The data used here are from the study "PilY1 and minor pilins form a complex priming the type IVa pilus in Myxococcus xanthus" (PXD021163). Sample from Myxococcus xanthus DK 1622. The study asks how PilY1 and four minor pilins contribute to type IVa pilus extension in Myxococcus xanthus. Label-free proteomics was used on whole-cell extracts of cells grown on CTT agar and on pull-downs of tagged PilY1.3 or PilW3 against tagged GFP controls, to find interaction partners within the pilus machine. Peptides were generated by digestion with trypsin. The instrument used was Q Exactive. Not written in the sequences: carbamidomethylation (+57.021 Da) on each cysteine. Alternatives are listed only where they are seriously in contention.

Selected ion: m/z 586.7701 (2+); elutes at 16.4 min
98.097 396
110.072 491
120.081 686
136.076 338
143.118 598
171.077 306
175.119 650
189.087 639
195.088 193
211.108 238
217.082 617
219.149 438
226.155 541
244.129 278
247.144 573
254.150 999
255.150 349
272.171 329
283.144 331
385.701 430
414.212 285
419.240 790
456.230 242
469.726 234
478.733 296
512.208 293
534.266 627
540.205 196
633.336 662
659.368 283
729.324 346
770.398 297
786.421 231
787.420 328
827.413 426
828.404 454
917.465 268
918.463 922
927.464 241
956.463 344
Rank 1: SEEGHVDFPR (prob. 99%)
PTMs: none | Chemical formula: C50H73N15O18 | Bond coverage: 8 of 9 | From protein: Peptidase, M19 (Membrane dipeptidase) family (MXAN_3273, Q1D7A1) | Protein positions: 51-60 | Protein's organism: Myxococcus xanthus | Measured neutral mass: 1171.526 Da
Fragment annotation: 110.072: imm. H, 120.081: imm. F, 175.119: y1, 189.087: a2, 195.088: internal-GH, 217.082: b2, 272.171: y2, 385.701: y6 2+, 414.212: y7 2+, 419.240: y3, 469.726: y8-H2O 2+, 478.733: y8 2+, 512.208: a5, 534.266: y4, 540.205: b5, 633.336: y5, 770.398: y6, 827.413: y7, 956.463: y8